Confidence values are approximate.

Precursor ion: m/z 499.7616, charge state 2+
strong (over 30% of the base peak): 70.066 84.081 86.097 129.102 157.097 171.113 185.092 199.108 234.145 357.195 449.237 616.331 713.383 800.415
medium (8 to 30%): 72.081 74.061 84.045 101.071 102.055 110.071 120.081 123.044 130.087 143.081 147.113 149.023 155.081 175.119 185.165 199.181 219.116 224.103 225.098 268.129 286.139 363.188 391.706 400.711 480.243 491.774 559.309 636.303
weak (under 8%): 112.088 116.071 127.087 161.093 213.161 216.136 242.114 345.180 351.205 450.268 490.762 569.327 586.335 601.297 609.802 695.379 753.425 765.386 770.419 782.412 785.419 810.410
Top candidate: TPSPGPVESK
Assignment confidence: 99%
Close rivals: nothing close
Formula: C43H71N11O16
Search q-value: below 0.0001
Order not fixed by the main ion series: P6-V7
Labelled peaks:
70.07: P immonium
72.08: V immonium
74.06: a1
84.05: E-H2O immonium
84.08: K-NH3 immonium
102.06: E immonium
127.09: internal PG-CO
129.10: y1-H2O
130.09: y1-NH3
147.11: y1
155.08: internal PG
157.10: internal PS-CO
171.11: a2
185.09: internal PS
199.11: b2
216.14: y2-H2O
224.10: internal SPG-H2O
234.15: y2
242.11: internal SPG
268.13: b3-H2O
286.14: b3
345.18: y3-H2O
351.21: internal PGPV
357.20: y7++
363.19: y3
391.71: y8-H2O++
400.71: y8++
449.24: y9++
480.24: internal PGPVE
559.31: y5
616.33: y6
695.38: y7-H2O
713.38: y7
782.41: y8-H2O
800.42: y8

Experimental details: The study covers Homo sapiens and Mus musculus. Peptides were produced with trypsin as the protease. Acquisition was done on Q Exactive.